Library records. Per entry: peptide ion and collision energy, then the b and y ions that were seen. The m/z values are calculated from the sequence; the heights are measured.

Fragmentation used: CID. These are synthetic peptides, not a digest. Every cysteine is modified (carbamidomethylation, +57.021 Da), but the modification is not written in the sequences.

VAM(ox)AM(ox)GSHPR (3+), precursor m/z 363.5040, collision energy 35
171.1128 Th, 12 (b2);
175.1190 Th, 1 (y1);
248.6350 Th, 1 (y4 2+);
272.1717 Th, 3 (y2);
277.1457 Th, 1 (y5 2+);
318.1482 Th, 4 (b3);
350.6634 Th, 5 (y6 2+);
386.1819 Th, 26 (y7 2+);
389.1853 Th, 1 (b4);
409.1702 Th, 2 (b8 2+);
409.2306 Th, 2 (y3);
457.6966 Th, 1 (b9 2+);
459.6996 Th, 100 (y8 2+);
495.2182 Th, 53 (y9 2+);
496.2627 Th, 7 (y4);
536.2207 Th, 1 (b5);
553.2841 Th, 2 (y5);
593.2422 Th, 1 (b6);
700.3195 Th, 1 (y6)

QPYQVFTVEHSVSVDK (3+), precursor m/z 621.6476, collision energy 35
181.1077 Th, 1 (y3 2+);
226.1186 Th, 2 (b2);
262.1397 Th, 6 (y2);
274.1579 Th, 1 (y5 2+);
361.2082 Th, 5 (y3);
386.2034 Th, 19 (y7 2+);
389.1819 Th, 6 (b3);
448.2402 Th, 15 (y4);
450.7247 Th, 22 (y8 2+);
500.2589 Th, 70 (y9 2+);
517.2405 Th, 4 (b4);
550.7828 Th, 100 (y10 2+);
615.3011 Th, 13 (b10 2+);
624.3170 Th, 10 (y11 2+);
634.3406 Th, 13 (y6);
658.8171 Th, 2 (b11 2+);
673.8512 Th, 97 (y12 2+);
737.8804 Th, 32 (y13 2+);
751.8674 Th, 1 (b13 2+);
763.3774 Th, 1 (b6);
771.3995 Th, 16 (y7);
801.4016 Th, 1 (b14 2+);
819.4121 Th, 67 (y14 2+);
858.9150 Th, 10 (b15 2+);
864.4250 Th, 1 (b7);
867.9385 Th, 2 (y15 2+);
900.4421 Th, 12 (y8);
963.4935 Th, 1 (b8);
999.5106 Th, 9 (y9);
1092.5360 Th, 1 (b9);
1100.5582 Th, 1 (y10)

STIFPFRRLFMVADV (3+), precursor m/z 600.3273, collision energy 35
189.0870 Th, 2 (b2);
233.1132 Th, 5 (y2);
302.1711 Th, 1 (b3);
304.1503 Th, 1 (y3);
403.2187 Th, 1 (y4);
425.2345 Th, 1 (b7 2+);
449.2395 Th, 1 (b4);
475.7600 Th, 1 (y8 2+);
534.2592 Th, 3 (y5);
546.2922 Th, 1 (b5);
553.8106 Th, 1 (y9 2+);
559.8271 Th, 1 (b9 2+);
627.3448 Th, 1 (y10 2+);
633.3613 Th, 2 (b10 2+);
675.8712 Th, 5 (y11 2+);
681.3276 Th, 1 (y6);
698.8815 Th, 4 (b11 2+);
748.4158 Th, 17 (b12 2+);
749.4054 Th, 29 (y12 2+);
783.9343 Th, 44 (b13 2+);
794.4117 Th, 1 (y7);
805.9474 Th, 46 (y13 2+);
841.4478 Th, 100 (b14 2+);
849.4617 Th, 1 (b7);
856.4713 Th, 1 (y14 2+);
950.5128 Th, 1 (y8);
1253.6824 Th, 1 (y10)

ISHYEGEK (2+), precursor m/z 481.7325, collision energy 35
147.1128 Th, 2 (y1);
201.1234 Th, 4 (b2);
251.1264 Th, 1 (b4 2+);
276.1554 Th, 1 (y2);
315.6477 Th, 1 (b5 2+);
333.1768 Th, 6 (y3);
338.1823 Th, 6 (b3);
381.6745 Th, 100 (y6 2+);
408.6798 Th, 1 (b7 2+);
425.1905 Th, 40 (y7 2+);
462.2195 Th, 15 (y4);
501.2456 Th, 2 (b4);
625.2828 Th, 18 (y5);
630.2882 Th, 5 (b5);
687.3097 Th, 1 (b6);
762.3417 Th, 17 (y6);
816.3522 Th, 6 (b7);
849.3737 Th, 9 (y7)

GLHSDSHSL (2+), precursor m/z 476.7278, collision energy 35
171.1128 Th, 1 (b2);
198.1055 Th, 1 (b4 2+);
219.1339 Th, 10 (y2);
222.1161 Th, 2 (y4 2+);
255.6190 Th, 1 (b5 2+);
299.1350 Th, 2 (b6 2+);
308.1717 Th, 23 (b3);
323.1456 Th, 2 (y6 2+);
356.1928 Th, 10 (y3);
367.6645 Th, 59 (b7 2+);
391.6750 Th, 88 (y7 2+);
395.2037 Th, 10 (b4);
411.1805 Th, 100 (b8 2+);
443.2249 Th, 16 (y4);
448.2170 Th, 16 (y8 2+);
510.2307 Th, 12 (b5);
558.2518 Th, 14 (y5);
645.2839 Th, 28 (y6);
734.3217 Th, 17 (b7);
782.3428 Th, 4 (y7);
821.3536 Th, 3 (b8)

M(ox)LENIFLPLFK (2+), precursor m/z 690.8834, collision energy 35
261.1267 Th, 11 (b2);
294.1812 Th, 5 (y2);
309.2047 Th, 1 (y5 2+);
390.1693 Th, 14 (b3);
407.2653 Th, 3 (y3);
439.2809 Th, 1 (y7 2+);
496.3024 Th, 1 (y8 2+);
504.2122 Th, 91 (b4);
504.3181 Th, 91 (y4);
560.8237 Th, 6 (y9 2+);
617.2963 Th, 77 (b5);
617.3657 Th, 77 (y10 2+);
617.4021 Th, 77 (y5);
764.3647 Th, 100 (b6);
764.4705 Th, 100 (y6);
877.4488 Th, 50 (b7);
877.5546 Th, 50 (y7);
974.5016 Th, 2 (b8);
991.5975 Th, 33 (y8);
1087.5856 Th, 4 (b9);
1120.6401 Th, 20 (y9);
1233.7241 Th, 2 (y10);
1234.6541 Th, 9 (b10)

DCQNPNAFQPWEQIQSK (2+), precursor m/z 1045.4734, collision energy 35
362.2034 Th, 5 (y3);
404.1234 Th, 2 (b3);
475.2875 Th, 4 (y4);
508.2640 Th, 1 (y8 2+);
518.1664 Th, 14 (b4);
572.2933 Th, 1 (y9 2+);
603.3461 Th, 8 (y5);
615.2191 Th, 2 (b5);
681.3461 Th, 1 (y11 2+);
729.2621 Th, 3 (b6);
732.3887 Th, 10 (y6);
738.3675 Th, 1 (y12 2+);
786.8939 Th, 8 (y13 2+);
800.2992 Th, 13 (b7);
843.9153 Th, 7 (y14 2+);
907.9446 Th, 3 (y15 2+);
918.4680 Th, 2 (y7);
947.3676 Th, 27 (b8);
987.9600 Th, 3 (y16 2+);
1015.5208 Th, 100 (y8);
1075.4261 Th, 39 (b9);
1143.5793 Th, 31 (y9);
1172.4789 Th, 1 (b10);
1290.6477 Th, 22 (y10);
1358.5582 Th, 4 (b11);
1361.6848 Th, 10 (y11);
1475.7278 Th, 2 (y12);
1487.6008 Th, 5 (b12);
1572.7805 Th, 31 (y13);
1615.6594 Th, 3 (b13);
1686.8235 Th, 5 (y14);
1728.7435 Th, 5 (b14);
1856.8020 Th, 4 (b15);
1943.8341 Th, 1 (b16)

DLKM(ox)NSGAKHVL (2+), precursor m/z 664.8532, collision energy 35
229.1183 Th, 2 (b2);
231.1703 Th, 3 (y2);
353.1654 Th, 1 (b6 2+);
356.2110 Th, 1 (y7 2+);
357.2133 Th, 2 (b3);
368.2292 Th, 8 (y3);
381.6762 Th, 1 (b7 2+);
413.2325 Th, 1 (y8 2+);
417.1947 Th, 2 (b8 2+);
481.2422 Th, 3 (b9 2+);
496.3242 Th, 3 (y4);
504.2487 Th, 5 (b4);
549.7717 Th, 10 (b10 2+);
550.7977 Th, 17 (y10 2+);
567.3613 Th, 33 (y5);
599.3058 Th, 100 (b11 2+);
607.3397 Th, 81 (y11 2+);
618.2916 Th, 4 (b5);
624.3828 Th, 12 (y6);
705.3236 Th, 2 (b6);
711.4148 Th, 3 (y7);
762.3451 Th, 1 (b7);
825.4577 Th, 4 (y8);
833.3822 Th, 3 (b8);
961.4772 Th, 7 (b9);
972.4931 Th, 8 (y9);
1098.5360 Th, 1 (b10);
1100.5881 Th, 1 (y10);
1197.6045 Th, 1 (b11)